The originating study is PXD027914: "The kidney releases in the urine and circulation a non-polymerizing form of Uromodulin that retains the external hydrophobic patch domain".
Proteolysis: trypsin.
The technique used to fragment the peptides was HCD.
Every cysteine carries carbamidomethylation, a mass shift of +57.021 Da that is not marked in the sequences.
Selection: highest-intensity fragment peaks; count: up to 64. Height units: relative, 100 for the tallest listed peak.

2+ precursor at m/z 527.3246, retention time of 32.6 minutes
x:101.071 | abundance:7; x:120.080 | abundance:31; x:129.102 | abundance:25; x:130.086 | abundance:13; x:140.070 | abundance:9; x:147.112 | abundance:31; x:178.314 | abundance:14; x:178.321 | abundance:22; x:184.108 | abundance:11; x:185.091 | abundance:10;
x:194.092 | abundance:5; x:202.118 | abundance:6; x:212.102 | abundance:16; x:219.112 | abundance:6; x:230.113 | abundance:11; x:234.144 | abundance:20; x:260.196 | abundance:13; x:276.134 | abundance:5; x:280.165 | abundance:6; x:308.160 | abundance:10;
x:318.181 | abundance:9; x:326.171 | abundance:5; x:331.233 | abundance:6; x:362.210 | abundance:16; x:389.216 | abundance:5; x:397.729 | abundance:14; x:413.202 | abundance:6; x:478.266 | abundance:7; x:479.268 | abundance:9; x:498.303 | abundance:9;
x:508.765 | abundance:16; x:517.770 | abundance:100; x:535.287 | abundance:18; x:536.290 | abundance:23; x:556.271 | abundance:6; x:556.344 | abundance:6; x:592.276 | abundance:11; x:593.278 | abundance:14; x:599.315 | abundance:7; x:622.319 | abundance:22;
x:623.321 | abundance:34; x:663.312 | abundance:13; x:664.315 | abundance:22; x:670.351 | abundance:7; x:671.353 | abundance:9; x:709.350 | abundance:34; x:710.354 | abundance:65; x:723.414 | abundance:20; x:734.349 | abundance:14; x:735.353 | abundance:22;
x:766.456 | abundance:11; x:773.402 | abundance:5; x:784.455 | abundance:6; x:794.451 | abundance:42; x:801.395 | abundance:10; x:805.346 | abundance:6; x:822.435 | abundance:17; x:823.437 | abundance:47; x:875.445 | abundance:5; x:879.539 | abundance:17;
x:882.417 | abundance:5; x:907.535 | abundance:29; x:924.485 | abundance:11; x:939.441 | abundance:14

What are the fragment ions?
101.071 → imm. Q
129.102 → y1-H2O
130.086 → y1-NH3
147.112 → y1
260.196 → y2
326.171 → DLP internal
331.233 → y3
362.210 → b6^2
389.216 → b7-NH3^2
397.729 → b7^2
498.303 → b4
556.344 → y5
723.414 → b6
766.456 → a7
784.455 → y7
794.451 → b7
879.539 → a8
907.535 → b8

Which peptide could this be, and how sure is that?
LRDLPQALK
Assignment confidence: 99%
Probably mixed in: QTLSSGPFSK, charge 2, m/z 526.28; its peaks: b2 230.113, y2 234.144, y4 478.266, y5 535.287, y6 622.319, y7 709.350, y8 822.435